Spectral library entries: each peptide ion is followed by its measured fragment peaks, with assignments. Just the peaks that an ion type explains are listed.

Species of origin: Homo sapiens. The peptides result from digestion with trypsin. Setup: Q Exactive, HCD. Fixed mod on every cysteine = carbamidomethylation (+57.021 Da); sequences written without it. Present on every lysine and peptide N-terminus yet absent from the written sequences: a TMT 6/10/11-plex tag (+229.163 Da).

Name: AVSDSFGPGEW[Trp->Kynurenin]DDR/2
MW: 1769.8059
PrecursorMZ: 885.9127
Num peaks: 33
112.087 5 imm(R-17)
120.081 8 imm(F)
155.082 14 internal-GP
158.092 9 y1-17
175.119 84 y1
230.170 70 whole tag
273.120 12 y2-17
273.213 38 a1
284.124 9 internal-PGE
290.146 100 y2
301.208 64 b1
341.146 8 internal-GPGE
372.281 18 a2
388.147 4 y3-17
400.277 26 b2
405.173 5 y3
474.199 5 internal-PGEW[Trp->Kynurenin]
487.309 11 b3
578.222 25 y4-17
589.226 8 internal-PGEW[Trp->Kynurenin]D
595.247 9 y4
602.337 55 b4
671.359 5 b5-18
689.369 24 b5
808.442 11 a6
818.429 6 b6-18
836.439 12 b6
861.338 6 y7-17
893.461 17 b7
918.362 8 y8-17
1082.456 4 y9
1169.491 13 y10
1371.556 5 y12
P(correct): 90%